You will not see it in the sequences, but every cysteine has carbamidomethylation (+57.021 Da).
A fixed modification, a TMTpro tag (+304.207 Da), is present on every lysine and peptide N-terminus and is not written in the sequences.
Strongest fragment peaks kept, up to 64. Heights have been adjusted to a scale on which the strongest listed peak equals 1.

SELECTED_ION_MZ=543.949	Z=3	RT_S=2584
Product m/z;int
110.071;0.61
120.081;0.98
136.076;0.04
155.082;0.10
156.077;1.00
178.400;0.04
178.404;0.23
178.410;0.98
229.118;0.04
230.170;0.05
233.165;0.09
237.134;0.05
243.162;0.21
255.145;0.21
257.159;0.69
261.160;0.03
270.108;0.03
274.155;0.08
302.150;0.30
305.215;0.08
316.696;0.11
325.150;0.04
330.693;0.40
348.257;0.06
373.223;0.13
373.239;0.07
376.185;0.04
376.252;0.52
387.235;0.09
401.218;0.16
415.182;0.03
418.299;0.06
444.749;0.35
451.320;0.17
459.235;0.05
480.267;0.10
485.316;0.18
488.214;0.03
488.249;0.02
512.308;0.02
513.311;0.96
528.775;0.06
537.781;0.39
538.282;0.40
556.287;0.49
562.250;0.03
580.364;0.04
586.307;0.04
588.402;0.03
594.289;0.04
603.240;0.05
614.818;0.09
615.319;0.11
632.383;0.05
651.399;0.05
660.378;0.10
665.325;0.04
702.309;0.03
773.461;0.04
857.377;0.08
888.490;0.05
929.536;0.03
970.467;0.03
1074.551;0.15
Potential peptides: {"AHFLDADPGFVH": "99%"}
Modified residues: only the fixed ones | Chemical formula: C70[13C]7H109N17[15N]2O20 | Theoretical neutral mass: 1628.8272 Da | Matched intensity: 78% | Bond coverage: 11 of 11 | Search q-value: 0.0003 | Species: Homo sapiens | Stretches of unproven order: none
Labelled peaks: 156.077 = y1; 120.081 = immonium F; 513.311 = b2; 257.159 = b2++; 110.071 = immonium H; 376.252 = b1; 556.287 = y5; 330.693 = b3++; 538.282 = b7++ iso1; 537.781 = b7++; 444.749 = b5++; 302.150 = int. PGF; 255.145 = y2; 485.316 = a2; 401.218 = int. PGFV; 1074.551 = b7; 615.319 = b9++ iso1; 480.267 = b6++; 660.378 = b3; 155.082 = int. PG; 233.165 = int. FL-CO; 387.235 = b4++; 614.818 = b9++; 305.215 = whole tag; 857.377 = y8; 348.257 = a1; 528.775 = b7-H2O++; 237.134 = y2-H2O; 459.235 = y4; 632.383 = a3; 888.490 = b5; 229.118 = int. LD; 586.307 = b8++; 376.185 = int. FLD; 773.461 = b4; 970.467 = y9; 270.108 = int. DPG; 415.182 = int. LDAD; 261.160 = int. FL

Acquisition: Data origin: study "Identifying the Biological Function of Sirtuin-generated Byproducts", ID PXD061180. Source organism: Homo sapiens. Sample details: strain: HCT116; material: cell lysate; extract: soluble fraction after 48-58 °C heat gradient; multiplexed treatments: water control, O-acetyl-ADP-ribose, ADP-ribose, nicotinamide, NAD, AMP (1 mM each). Protease used: trypsin. Instrument: Orbitrap Fusion Lumos, HCD.